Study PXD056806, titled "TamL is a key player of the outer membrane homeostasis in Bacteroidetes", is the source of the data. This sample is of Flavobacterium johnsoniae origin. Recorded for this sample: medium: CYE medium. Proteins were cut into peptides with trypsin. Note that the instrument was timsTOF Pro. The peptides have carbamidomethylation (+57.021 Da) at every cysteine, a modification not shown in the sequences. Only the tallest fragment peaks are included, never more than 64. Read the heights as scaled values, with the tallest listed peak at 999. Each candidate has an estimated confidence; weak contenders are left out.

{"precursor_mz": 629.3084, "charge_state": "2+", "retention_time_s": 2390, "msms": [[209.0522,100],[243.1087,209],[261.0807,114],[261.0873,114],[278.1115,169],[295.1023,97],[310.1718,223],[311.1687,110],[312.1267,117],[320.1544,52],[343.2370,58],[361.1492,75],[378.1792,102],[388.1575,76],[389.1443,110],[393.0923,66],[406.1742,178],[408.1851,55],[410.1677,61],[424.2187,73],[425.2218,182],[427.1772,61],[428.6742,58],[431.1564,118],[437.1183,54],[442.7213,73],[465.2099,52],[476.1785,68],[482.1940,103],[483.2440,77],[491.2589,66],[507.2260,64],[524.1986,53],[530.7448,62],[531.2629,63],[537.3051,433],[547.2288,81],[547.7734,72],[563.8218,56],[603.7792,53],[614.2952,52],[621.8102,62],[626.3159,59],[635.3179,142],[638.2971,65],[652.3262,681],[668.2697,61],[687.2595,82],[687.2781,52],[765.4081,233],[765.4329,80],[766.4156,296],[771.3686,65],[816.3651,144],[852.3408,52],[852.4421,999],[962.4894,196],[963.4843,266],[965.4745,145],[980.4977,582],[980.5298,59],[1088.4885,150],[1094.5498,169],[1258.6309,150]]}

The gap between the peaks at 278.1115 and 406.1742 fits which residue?
Measured gap 128.0627 versus residue mass 128.0586: a match to glutamine (Q).

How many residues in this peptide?
The peptide is 10 residues long.

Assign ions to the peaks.
- internal NQ, 243.1087
- b2-NH3, 261.0873
- b2, 278.1115
- y2, 310.1718
- a3, 378.1792
- b3-H2O, 388.1575
- b3-NH3, 389.1443
- b3, 406.1742
- y3, 424.2187
- b4-NH3, 476.1785
- y4, 537.3051
- y9++, 547.7734
- y5, 652.3262
- y6, 765.4081
- y7, 852.4421
- y8-H2O, 962.4894
- y8-NH3, 963.4843
- y8, 980.4977
- y9, 1094.5498

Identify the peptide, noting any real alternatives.
YNQSLDLNYK
Assignment confidence: confident
Other candidates: none

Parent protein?
TonB-dependent receptor (BKM63_02635, A0A1J7CNN7), residues 246 to 255; it is shared, with other genes numbering 1.

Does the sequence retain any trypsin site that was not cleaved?
None.

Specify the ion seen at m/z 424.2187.
The m/z 424.2187 peak is y3, meaning the last 3 residues (NYK), charge 1+.

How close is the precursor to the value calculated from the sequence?
Theoretical m/z = 629.3091, thus error = -1.2 ppm.